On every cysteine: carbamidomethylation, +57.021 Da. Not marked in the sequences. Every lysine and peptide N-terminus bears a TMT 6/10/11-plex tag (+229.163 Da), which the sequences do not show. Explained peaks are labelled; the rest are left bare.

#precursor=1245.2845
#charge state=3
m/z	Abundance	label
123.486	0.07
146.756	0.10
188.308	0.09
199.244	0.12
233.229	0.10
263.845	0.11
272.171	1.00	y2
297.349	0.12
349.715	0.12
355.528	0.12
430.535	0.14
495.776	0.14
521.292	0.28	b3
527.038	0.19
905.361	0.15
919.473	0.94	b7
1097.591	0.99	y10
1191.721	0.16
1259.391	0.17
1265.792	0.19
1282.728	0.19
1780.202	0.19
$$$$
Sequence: GFSPSVDWETVDFDSAPSIQELPVQSAITEPR
Certainty: 0.60
Precursor neutral mass: 3732.832 Da

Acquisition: The biological material was derived from Homo sapiens. Conditions of this sample: strain: hiPSC-derived retinal pigment epithelium (from IMR-90 fibroblast iPSCs); material: cells. Protein cleavage by trypsin. Instrument for these spectra: Q Exactive. These are deconvoluted peaks, so an ion of higher charge, the precursor included, can appear at its 1+ m/z.